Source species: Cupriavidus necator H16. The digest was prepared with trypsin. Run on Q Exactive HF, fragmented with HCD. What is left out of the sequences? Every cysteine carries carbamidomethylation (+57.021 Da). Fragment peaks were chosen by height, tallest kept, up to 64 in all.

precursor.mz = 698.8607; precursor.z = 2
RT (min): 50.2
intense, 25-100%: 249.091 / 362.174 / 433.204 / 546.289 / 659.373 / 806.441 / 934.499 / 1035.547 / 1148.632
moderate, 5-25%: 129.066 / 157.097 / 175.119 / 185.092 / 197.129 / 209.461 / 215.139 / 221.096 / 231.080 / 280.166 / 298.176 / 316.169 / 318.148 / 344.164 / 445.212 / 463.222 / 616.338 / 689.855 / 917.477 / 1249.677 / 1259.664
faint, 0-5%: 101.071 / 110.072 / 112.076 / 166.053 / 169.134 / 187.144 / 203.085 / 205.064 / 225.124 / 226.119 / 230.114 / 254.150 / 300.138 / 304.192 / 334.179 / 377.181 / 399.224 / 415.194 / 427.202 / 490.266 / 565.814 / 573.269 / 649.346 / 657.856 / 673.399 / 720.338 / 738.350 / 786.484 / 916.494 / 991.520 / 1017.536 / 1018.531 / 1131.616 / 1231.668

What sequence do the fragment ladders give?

The 2+ precursor ion, m/z 698.8607, has neutral mass 1395.707 Da.

Stepping through the y ions from the C-terminus, beginning from water plus a proton (19.018):
y1 175.119: +156.101 = R
y3 433.204: +258.085 = perhaps E + E
y4 546.289: +113.085 = L/I
y5 659.373: +113.084 = L/I
y6 806.441: +147.068 = F
y7 934.499: +128.058 = Q
y8 1035.547: +101.048 = T
y9 1148.632: +113.085 = L/I
y10 1249.677: +101.045 = T
Step from the last y ion to MH+: 147.04 = M(+15.99)

b ions: N-terminus first, starting mass one proton (1.007):
b2 249.091: +248.084 = a mass that would fit M(+15.99) + T
b3 362.174: +113.083 = L/I
b4 463.222: +101.048 = T
b6 738.350: +275.128 = a mass that would fit F + Q, or K + M(+15.99)

Result: M(ox)TLTQFLL(258.085 Da)R, incomplete where a mass is shown. Each L may be isoleucine.

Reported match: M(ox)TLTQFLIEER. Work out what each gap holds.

- EE: calculated 258.085, observed 258.085
Its calculated mass is 1395.707 Da, and the precursor gives 1395.707.

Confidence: almost certain
Peaks accounted for:
175.119 → y1
433.204 → y3
546.289 → y4
659.373 → y5
806.441 → y6
934.499 → y7
1035.547 → y8
1148.632 → y9
1249.677 → y10
249.091 → b2
362.174 → b3
463.222 → b4
738.350 → b6
415.194 → y3-H2O
916.494 → y7-H2O
917.477 → y7-NH3
1017.536 → y8-H2O
565.814 → y9-H2O++
1231.668 → y10-H2O
616.338 → y10-H2O++
185.092 → b2-CH4SO
231.080 → b2-H2O
298.176 → b3-CH4SO
344.164 → b3-H2O
399.224 → b4-CH4SO
445.212 → b4-H2O
573.269 → b5-H2O
720.338 → b6-H2O
221.096 → a2
334.179 → a3
689.855 → p-H2O++
187.144 → TL-CO internal
197.129 → TL-H2O internal
215.139 → TL internal
230.114 → TQ internal
377.181 → TQF internal
490.266 → LTQF internal
101.071 → Q immonium